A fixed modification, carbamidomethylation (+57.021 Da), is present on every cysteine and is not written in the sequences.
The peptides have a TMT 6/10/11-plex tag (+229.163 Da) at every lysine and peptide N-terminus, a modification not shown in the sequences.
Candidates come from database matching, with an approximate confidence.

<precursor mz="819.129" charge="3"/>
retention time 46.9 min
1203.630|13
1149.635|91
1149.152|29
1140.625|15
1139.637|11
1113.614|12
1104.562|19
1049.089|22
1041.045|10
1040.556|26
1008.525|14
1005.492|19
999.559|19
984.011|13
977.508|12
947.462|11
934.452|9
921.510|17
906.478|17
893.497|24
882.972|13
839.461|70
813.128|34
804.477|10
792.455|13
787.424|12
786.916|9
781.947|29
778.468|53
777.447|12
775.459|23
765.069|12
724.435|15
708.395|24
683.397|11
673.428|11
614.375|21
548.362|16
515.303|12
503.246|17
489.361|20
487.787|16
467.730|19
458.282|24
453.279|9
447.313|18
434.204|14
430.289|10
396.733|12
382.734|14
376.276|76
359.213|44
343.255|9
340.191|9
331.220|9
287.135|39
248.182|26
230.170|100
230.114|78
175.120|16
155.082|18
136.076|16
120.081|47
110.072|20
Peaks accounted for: 376.276 = y(1), 489.361 = y(2), 778.468 = y(4), 893.497 = y(5), 1008.525 = y(6), 683.397 = y(7)^2, 775.459 = y(9)^2, 921.510 = y(11)^2, 999.559 = y(13)^2, 1049.089 = y(14)^2, 359.213 = b(1), 458.282 = b(2), 515.303 = b(3), 614.375 = b(4), 906.478 = b(6), 977.508 = b(7), 724.435 = b(9)^2, 781.947 = b(10)^2, 839.461 = b(11)^2, 882.972 = b(12)^2, 984.011 = b(13)^2, 1040.556 = b(14)^2, 673.428 = y(3)-H2O, 331.220 = a(1), 430.289 = a(2), 813.128 = p-H2O^3, 136.076 = imm(Y), 230.170 = whole tag
Match: EVGVYEALKDDSW(+15.99)LK (confidence 90%)
Modified residues: oxidation on W13
Intensity explained: 51%
Cleavages seen: 13 of 14
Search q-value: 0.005
Taxon: Rattus norvegicus
Neutral mass: 2454.365 Da
Residues the ladder does not order: Y5-E6

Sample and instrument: In terms of species, the sample is from Rattus norvegicus. Conditions of this sample: material: adenohypophysis; multiplexed conditions: negative control and GnRH (gonadorelin) treated. The proteins had been digested by trypsin. How were the spectra acquired? On Q Exactive HF, using HCD.